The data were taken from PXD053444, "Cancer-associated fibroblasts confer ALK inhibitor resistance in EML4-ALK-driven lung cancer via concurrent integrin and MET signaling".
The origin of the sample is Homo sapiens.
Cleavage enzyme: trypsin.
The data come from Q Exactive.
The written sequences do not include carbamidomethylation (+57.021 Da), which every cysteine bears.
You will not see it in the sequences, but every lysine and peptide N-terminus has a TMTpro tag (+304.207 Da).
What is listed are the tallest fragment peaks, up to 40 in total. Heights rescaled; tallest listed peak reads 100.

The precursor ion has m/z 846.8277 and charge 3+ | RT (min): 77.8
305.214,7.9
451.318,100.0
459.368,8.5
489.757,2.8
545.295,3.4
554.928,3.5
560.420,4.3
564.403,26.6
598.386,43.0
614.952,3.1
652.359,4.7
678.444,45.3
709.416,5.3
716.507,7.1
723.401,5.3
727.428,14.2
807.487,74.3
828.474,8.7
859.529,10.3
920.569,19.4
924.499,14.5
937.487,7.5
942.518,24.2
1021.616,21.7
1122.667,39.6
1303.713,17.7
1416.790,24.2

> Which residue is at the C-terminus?
It is lysine (K).

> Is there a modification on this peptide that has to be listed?
No, nothing to report.

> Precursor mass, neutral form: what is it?
It comes to 2537.461 Da, via (m/z − 1.00728) × 3.

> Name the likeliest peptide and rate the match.
GRILDDDTIITTLENLK 99%

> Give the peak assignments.
451.318 y1 | 564.403 y2 | 678.444 y3 | 807.487 y4 | 920.569 y5 | 1021.616 y6 | 1122.667 y7 | 859.529 b5 | 545.295 b7++ | 1303.713 b9 | 652.359 b9++ | 1416.790 b10 | 305.214 whole tag

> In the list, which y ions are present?
y1, y2, y3, y4, y5, y6 and y7.

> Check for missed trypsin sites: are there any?
The number of missed sites is 1: after R2.